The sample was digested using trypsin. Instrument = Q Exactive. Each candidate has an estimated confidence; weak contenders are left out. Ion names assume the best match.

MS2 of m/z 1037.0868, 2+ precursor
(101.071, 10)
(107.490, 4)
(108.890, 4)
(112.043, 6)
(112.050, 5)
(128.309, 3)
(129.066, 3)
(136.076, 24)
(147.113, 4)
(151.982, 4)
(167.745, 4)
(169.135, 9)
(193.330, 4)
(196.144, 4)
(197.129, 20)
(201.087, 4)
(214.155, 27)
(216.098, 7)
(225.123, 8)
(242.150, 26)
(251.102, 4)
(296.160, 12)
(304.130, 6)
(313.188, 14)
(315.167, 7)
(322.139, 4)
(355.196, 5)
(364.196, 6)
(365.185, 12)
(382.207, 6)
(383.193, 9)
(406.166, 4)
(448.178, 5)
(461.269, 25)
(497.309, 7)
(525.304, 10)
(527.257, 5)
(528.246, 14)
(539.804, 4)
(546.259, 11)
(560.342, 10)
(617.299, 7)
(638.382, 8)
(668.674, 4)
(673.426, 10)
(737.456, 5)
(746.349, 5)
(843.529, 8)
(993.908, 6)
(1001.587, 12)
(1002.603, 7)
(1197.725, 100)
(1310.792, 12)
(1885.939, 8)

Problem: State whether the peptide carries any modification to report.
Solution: No.

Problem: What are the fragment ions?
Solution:
mz,ion
101.07,a1
129.07,internal-AG
136.08,imm(Y)
147.11,y1
169.14,internal-PV-CO
197.13,internal-PV
201.09,internal-AE
214.16,a2
216.10,internal-SQ
225.12,b2-NH3
242.15,b2
251.10,internal-SY
296.16,b3-NH3
304.13,internal-ASY-H2O
313.19,b3
315.17,internal-VSQ
322.14,internal-ASY
355.20,internal-PVSA
382.21,b4-H2O
383.19,b4-NH3
461.27,y4
525.30,internal-PVSAGL
546.26,b5-NH3
560.34,y5
617.30,b6-NH3
673.43,y6
746.35,b7-NH3
843.53,y8
1001.59,y10
1197.73,y12
1310.79,y13

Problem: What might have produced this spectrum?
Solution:
#1 QLASYAELPVSAGLLVSQVK: 0.99

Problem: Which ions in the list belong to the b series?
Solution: b2 and b3.

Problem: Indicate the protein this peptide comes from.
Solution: Trypsin domain/PDZ (htrA-1, S5ZVP4, Treponema pedis), residues 311 to 330.

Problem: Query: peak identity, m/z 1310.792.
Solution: m/z 1310.792 is assigned as y13, that is, the last 13 residues (LPVSAGLLVSQVK), charge 1+.